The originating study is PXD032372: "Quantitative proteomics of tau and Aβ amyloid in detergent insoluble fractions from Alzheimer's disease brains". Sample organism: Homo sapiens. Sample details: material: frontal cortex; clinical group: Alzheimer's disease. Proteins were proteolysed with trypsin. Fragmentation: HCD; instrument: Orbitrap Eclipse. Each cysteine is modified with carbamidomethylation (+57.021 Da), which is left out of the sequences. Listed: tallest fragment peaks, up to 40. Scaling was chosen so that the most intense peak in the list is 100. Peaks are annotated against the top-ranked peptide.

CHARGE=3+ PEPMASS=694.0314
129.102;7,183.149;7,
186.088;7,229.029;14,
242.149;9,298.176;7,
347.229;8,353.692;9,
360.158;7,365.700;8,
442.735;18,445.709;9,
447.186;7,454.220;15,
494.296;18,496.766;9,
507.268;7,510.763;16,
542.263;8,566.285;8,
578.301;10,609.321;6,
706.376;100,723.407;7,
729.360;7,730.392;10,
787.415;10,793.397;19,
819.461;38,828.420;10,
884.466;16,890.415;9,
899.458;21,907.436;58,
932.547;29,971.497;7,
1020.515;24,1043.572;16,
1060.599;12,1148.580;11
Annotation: 899.458 b8 | 442.735 y8++ | 884.466 y8 | 787.415 y7 | 828.420 b7 | 730.392 y6 | 365.700 y6++ | 971.497 y9 | 729.360 b6
Interpretation: KDEWGLVAPISPGPLTPM[+15.9949]R (prob. 90%)
Molecular formula: C94H150N24O27S
Precursor mass error: -4.8 ppm
Cleavages seen: 7 of 18
Taxon: Homo sapiens
Residues the ladder does not order: K1-L6, P9-I10, P14-R19
Probable second peptide in the scan: ANALHATNNLQIIPDFSLK, charge 3, m/z 694.04; its peaks: 186.088 b2 | 347.229 y3 | 494.296 y4 | 507.268 b5 | 578.301 b6 | 609.321 y5 | 706.376 y6 | 793.397 b8 | 819.461 y7 | 907.436 b9 | 932.547 y8 | 1060.599 y9 | 1148.580 b11